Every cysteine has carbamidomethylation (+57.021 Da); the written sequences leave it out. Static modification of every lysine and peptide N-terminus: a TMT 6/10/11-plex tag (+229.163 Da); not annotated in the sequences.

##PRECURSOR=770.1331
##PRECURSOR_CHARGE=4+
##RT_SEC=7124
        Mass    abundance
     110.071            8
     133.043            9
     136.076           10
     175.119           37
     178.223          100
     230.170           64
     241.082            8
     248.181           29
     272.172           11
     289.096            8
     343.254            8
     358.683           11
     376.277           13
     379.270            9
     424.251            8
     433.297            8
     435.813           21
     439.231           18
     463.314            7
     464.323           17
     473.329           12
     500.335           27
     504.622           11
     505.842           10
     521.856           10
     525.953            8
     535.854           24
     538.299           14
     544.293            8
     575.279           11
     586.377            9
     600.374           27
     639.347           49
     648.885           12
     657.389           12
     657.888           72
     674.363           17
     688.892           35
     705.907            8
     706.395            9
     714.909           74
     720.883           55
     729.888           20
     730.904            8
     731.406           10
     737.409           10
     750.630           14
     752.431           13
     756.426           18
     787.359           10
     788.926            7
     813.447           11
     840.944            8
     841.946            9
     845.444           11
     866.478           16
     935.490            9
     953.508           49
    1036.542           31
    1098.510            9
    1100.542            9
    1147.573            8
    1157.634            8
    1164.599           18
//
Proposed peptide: GKLIEAEDNM(ox)NCQM(ox)SNITVTYR
Confidence: 0.99
Mods: oxidation on M10 and oxidation on M14
Elemental formula: C122[13C]8H215N33[15N]2O44S3
Cleavages seen: 16 of 21
Protein match: Small nuclear ribonucleoprotein Sm D3 (Snrpd3, P62320)
Location: 30-51
Measured neutral mass: 3076.503 Da
Peaks accounted for: b9^2 at 714.909, b8^2 at 657.888, cleaved tag at 230.170, y5 at 639.347, y8 at 953.508, y1 at 175.119, y9-CH4SO at 1036.542, b7^2 at 600.374, b5^2 at 500.335, b6^2 at 535.854, b4^2 at 435.813, y3 at 439.231, y10-CH4SO at 1164.599, y7 at 866.478, y4 at 538.299, y6 at 752.431, b8-H2O^2 at 648.885, b11^2 at 845.444, immonium Y at 136.076, b3^2 at 379.270, y8-H2O at 935.490, y9 at 1100.542, b9-NH3^2 at 706.395, immonium C(cam) at 133.043, int(CQ) at 289.096, b9-H2O^2 at 705.907

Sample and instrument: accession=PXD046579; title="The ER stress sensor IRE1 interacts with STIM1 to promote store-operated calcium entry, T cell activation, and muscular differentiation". Sample organism: Mus musculus. Experimental condition: strain: mouse embryonic fibroblasts; material: cells; medium: 25 mM glucose medium; extract: Fe-NTA phosphopeptide enrichment; mixed genotypes: IRE1 knockout and IRE1 knockout with IRE1-HA re-expression. Digestion was done with trypsin. These are HCD spectra acquired on Orbitrap Fusion Lumos.